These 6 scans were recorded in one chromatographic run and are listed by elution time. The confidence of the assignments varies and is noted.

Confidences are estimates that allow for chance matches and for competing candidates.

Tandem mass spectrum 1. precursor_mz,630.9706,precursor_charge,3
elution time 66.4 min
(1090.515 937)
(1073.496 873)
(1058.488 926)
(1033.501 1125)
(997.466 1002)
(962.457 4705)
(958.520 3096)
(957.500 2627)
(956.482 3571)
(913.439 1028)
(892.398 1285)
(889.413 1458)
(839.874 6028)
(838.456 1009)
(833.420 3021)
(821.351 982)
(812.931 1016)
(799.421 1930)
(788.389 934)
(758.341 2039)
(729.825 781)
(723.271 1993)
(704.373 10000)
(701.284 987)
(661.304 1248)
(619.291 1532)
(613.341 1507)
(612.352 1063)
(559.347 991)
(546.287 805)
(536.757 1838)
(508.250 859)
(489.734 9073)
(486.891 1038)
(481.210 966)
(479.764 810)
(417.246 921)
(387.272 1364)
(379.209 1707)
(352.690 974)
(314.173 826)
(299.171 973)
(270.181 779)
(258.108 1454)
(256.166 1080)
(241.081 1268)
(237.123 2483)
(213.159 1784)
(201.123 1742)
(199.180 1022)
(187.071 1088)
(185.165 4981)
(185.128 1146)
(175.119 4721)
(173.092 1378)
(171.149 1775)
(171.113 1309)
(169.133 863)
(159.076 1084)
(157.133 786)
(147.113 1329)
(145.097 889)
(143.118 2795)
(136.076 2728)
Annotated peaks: y1 +R = 175.12 | y3 +IE = 417.25 | y4 +E = 546.29 | y6 +NQ = 788.39 | y8 +PA = 956.48 | y11++ +LDD[Cation:Na] = 661.30 | y12++ +H = 729.83 | y13++ +G = 758.34 | y14++ +Y = 839.87 | y15++ +V = 889.41 | b2 +IV = 213.16 | a2 = 185.17 | imm Y = 136.08
First choice: IVYGHLDDPANQEIER plus a sodium ion in place of a proton (+21.982 Da), site not determined (90%)
Protein match: Aconitate hydratase, mitochondrial (Aco2, Q99KI0)
Neutral mass: 1889.890 Da

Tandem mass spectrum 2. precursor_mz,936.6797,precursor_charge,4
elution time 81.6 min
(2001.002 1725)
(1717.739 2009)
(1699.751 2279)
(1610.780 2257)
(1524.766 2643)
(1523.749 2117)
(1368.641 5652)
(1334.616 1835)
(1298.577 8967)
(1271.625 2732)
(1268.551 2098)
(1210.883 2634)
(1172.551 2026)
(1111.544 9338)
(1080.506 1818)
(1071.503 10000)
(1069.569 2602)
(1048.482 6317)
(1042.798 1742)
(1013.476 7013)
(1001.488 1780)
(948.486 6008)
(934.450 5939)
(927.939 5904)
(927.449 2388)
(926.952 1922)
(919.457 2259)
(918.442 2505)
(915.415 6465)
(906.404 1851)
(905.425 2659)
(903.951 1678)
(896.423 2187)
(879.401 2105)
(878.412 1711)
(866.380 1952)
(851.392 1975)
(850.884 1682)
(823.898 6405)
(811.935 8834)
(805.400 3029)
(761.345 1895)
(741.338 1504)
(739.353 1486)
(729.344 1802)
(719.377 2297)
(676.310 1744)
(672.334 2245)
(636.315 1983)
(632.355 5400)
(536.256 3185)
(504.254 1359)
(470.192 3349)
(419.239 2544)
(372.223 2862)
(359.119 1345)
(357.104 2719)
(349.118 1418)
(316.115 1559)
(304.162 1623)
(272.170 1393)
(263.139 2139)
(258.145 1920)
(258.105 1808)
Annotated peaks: y2 +ER = 304.16 | y7 = 805.40 | y8 +E = 934.45 | y9 +H = 1071.50 | y9++ = 536.26 | y11 +SI = 1271.63 | y11++ = 636.32 | y13++ +DA = 729.34 | y15++ +NE = 850.88 | y16++ +E = 915.42 | y18++ +PV = 1013.48 | y23++ = 1298.58 | y31++ = 1699.75 | y16-H2O++ = 906.40 | b5-H2O = 470.19 | GSL internal = 258.15 | EDA internal = 316.12 | NED internal = 359.12 | y15++ M+1 = 851.39
First choice: IDDGSLTSQTKPEDDNPVENEDASIHETASLEER via the M+2 peak (85%); something unlisted (15%)
Monoisotopic mass: 3740.6773 Da
Bond coverage: 11 of 33
Protein match: E3 ubiquitin-protein ligase HECW2 (Hecw2, Q6I6G8)
Neutral mass: 3742.690 Da (M+2 peak)

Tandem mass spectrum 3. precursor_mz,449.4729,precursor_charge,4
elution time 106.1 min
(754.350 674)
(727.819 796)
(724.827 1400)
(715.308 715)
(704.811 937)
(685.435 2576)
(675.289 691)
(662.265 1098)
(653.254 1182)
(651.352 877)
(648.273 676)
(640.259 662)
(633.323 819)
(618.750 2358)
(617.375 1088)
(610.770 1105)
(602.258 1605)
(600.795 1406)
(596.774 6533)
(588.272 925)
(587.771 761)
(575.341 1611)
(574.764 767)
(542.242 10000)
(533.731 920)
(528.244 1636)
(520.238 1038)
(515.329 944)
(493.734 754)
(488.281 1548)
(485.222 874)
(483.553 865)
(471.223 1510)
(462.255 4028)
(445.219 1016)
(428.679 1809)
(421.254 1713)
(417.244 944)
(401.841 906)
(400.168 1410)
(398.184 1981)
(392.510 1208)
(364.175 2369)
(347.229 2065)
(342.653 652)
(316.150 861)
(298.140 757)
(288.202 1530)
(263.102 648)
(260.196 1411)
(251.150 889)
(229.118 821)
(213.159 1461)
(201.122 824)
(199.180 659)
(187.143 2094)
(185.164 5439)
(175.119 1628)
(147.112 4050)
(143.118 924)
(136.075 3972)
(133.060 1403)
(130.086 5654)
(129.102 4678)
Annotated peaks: y1 +K = 147.11 | y2 +L = 260.20 | y3 +S = 347.23 | y4 +D = 462.26 | y5 +L = 575.34 | y14+++ = 528.24 | b2 +VI = 213.16 | b11++ = 610.77 | b13++ +LD = 724.83 | y1-H2O = 129.10 | y1-NH3 = 130.09 | b11-NH3++ = 602.26 | a2 = 185.16 | precursor-NH3++++ = 445.22 | LDS-H2O internal = 298.14 | LDS internal = 316.15
First choice: VITAFNDGLNHLDSLK with a calcium ion in place of two protons (+37.947 Da) (unlocalised) (40%); something unlisted (60%)
Neutral mass: 1793.862 Da

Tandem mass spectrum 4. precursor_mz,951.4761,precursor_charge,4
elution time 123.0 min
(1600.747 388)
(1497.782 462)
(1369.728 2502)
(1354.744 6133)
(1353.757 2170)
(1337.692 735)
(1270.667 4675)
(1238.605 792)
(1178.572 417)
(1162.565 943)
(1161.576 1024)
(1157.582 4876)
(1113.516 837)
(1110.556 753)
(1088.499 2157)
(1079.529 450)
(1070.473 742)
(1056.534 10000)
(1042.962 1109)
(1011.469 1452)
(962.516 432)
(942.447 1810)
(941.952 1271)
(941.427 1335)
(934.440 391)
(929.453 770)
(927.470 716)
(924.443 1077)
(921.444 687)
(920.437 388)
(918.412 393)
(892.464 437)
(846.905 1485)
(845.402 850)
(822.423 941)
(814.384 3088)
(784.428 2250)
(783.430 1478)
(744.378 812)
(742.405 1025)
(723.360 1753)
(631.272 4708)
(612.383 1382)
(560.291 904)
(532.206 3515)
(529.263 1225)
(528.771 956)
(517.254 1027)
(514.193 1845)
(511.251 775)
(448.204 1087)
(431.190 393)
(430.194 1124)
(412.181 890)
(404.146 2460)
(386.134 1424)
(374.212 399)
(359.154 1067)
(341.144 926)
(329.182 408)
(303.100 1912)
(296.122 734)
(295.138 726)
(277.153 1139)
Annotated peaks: none made
First choice: no peptide assigned
Neutral mass: 3801.875 Da

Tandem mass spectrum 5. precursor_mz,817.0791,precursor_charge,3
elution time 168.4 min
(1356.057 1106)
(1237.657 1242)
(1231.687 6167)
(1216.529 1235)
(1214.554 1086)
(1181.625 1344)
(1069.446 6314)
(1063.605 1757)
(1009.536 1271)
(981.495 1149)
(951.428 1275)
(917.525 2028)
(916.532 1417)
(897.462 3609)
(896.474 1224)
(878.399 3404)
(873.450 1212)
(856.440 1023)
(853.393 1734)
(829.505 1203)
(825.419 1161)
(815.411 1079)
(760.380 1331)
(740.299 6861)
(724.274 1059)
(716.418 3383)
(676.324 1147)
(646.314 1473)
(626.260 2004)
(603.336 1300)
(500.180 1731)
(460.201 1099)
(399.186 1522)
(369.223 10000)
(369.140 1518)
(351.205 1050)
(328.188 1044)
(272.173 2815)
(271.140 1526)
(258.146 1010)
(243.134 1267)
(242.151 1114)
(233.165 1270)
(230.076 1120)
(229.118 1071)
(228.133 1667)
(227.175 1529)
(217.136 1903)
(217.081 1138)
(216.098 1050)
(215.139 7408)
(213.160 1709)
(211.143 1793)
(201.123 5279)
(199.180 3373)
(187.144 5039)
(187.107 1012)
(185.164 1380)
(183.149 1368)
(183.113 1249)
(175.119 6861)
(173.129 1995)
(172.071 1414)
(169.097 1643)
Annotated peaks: y5 = 603.34 | y6 +I = 716.42 | y7 +I = 829.51 | y8 +S = 916.53 | y9 +F = 1063.61 | y11 +PA = 1231.69 | b5 = 626.26 | b6 +N = 740.30 | b7 +L = 853.39 | b9 +TD = 1069.45 | b10 +F = 1216.53 | IVD internal = 328.19
First choice: HMEEVNLTDFPAFSIIVDELK via the M+2 peak (99%)
Monoisotopic mass: 2446.2090 Da
Bond coverage: 10 of 20
Protein match: EPM2A-interacting protein 1 (Epm2aip1, Q8VEH5)
Neutral mass: 2448.215 Da (M+2 peak)

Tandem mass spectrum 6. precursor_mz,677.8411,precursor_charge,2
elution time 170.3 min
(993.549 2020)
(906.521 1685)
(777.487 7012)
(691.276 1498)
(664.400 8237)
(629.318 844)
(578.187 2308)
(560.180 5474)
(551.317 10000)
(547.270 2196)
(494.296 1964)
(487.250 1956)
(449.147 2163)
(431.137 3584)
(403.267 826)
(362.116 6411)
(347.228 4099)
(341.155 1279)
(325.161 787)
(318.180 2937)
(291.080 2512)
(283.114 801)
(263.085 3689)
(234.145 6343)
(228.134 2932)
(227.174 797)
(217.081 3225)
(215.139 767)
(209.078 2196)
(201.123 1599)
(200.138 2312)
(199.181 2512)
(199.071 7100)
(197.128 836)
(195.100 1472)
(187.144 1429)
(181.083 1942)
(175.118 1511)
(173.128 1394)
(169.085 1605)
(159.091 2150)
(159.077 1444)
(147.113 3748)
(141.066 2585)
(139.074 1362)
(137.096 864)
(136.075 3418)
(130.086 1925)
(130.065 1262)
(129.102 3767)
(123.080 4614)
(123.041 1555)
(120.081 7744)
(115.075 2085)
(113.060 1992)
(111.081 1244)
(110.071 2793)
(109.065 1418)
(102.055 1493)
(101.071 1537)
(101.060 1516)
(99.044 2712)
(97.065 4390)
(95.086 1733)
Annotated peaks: y1 +K = 147.11 | y2 +S = 234.15 | y3 +L = 347.23 | y4 +F = 494.30 | y5 +G = 551.32 | y6 +I = 664.40 | y7 +I = 777.49 | y8 +E = 906.52 | y9 +S = 993.55 | b2 +C[Pyro-carbamidomethyl]F = 291.08 | b3 +A = 362.12 | b4 +S = 449.15 | b5 +E = 578.19 | b6 +I = 691.28 | y1-H2O = 129.10 | y1-NH3 = 130.09 | b4-H2O = 431.14 | b5-H2O = 560.18 | a2 = 263.09 | AS-H2O internal = 141.07 | AS internal = 159.08 | LS-CO internal = 173.13 | SE-H2O internal = 199.07 | II-CO internal = 199.18 | LS internal = 201.12 | SE internal = 217.08 | II internal = 227.17 | IGF internal = 318.18 | imm E = 102.06 | imm F = 120.08
First choice: C[Pyro-carbamidomethyl]FASEIIGFLSK (75%); something unlisted (25%)
Neutral mass: 1353.668 Da

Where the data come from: Material from Mus musculus was analysed. Sample details: material: whole brain; genotype: microglia-specific Grb2 knockout (Cx3cr1-Cre Grb2 fl/fl); health: hydrocephalus. Proteins were cut into peptides with trypsin. Instrument = Q Exactive Plus; fragmentation = HCD.